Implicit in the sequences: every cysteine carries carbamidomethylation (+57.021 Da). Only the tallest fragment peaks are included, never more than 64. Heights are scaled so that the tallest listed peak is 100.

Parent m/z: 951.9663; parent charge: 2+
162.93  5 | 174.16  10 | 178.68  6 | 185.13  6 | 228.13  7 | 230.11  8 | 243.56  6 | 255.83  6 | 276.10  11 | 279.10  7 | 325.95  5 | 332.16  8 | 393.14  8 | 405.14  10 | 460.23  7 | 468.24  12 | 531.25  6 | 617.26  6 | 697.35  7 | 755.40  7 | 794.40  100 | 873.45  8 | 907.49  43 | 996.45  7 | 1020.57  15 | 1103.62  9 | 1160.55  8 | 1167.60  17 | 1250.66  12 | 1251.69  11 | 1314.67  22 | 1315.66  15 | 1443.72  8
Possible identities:
#1 LAM[+15.9949]QEFM[+15.9949]ILPTGASSFK | firm, 99%
Mods: oxidation on M3 and oxidation on M7
Theoretical neutral mass: 1901.9267 Da
Precursor error: -4.5 ppm
Stretches of unproven order: L1-A2, T11-A13, S14-K17
Peak identities:
y_4: 468.24
y_7: 697.35
y_8: 794.40
y_9: 907.49
y_10: 1020.57
y_11: 1167.60
y_12: 1314.67
y_13: 1443.72
b_2: 185.13
b_3: 332.16
b_4: 460.23
b_8: 996.45
internal TGA: 230.11
internal M[+15.9949]Q: 276.10
internal M[+15.9949]QE: 405.14

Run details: The sample was sourced from Nicotiana benthamiana. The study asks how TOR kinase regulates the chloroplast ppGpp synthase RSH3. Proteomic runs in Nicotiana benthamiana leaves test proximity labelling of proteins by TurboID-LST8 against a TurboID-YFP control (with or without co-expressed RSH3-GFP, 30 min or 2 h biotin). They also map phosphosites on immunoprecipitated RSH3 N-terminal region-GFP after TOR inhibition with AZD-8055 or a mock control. Recorded for this sample: material: leaf; treatment: biotin labelling; time: 30 min; extract: streptavidin enrichment of biotinylated proteins. Digestion: trypsin. Setup: Q Exactive, HCD.